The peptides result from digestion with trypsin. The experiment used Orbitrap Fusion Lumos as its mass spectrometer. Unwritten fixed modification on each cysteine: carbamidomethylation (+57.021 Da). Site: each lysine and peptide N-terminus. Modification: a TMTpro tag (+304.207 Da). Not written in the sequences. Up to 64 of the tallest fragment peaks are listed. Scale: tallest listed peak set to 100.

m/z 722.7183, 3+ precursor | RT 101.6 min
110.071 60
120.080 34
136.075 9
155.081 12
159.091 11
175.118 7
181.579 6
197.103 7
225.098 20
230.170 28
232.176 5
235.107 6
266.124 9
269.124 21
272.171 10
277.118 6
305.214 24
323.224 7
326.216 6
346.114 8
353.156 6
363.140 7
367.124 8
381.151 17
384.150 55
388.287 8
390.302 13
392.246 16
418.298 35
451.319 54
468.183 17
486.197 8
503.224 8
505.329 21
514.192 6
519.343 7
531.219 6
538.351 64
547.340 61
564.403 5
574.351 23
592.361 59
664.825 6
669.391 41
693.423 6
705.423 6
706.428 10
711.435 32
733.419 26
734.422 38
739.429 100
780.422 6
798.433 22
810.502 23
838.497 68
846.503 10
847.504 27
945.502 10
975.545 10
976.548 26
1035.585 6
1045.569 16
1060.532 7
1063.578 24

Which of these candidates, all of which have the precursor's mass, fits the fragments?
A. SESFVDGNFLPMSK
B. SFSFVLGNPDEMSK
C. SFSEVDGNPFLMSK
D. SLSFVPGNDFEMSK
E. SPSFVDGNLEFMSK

(D)
Matched b and y fragment ions: 4 for A, 5 for B, 4 for C, 12 for D and 5 for E.

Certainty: firm
Assignments:
y1: 451.319
y2: 538.351
y3: 669.391
y4: 798.433
y5: 945.502
y6: 1060.532
y9^2: 664.825
b1: 392.246
b2: 505.329
b3: 592.361
b4: 739.429
b5: 838.497
y4-H2O: 780.422
b3-H2O: 574.351
a4: 711.435
a5: 810.502
PG internal: 155.081
SF internal: 235.107
PGN internal: 269.124
FE internal: 277.118
PGND internal: 384.150
PGNDF internal: 531.219
imm(F): 120.080
cleaved tag: 305.214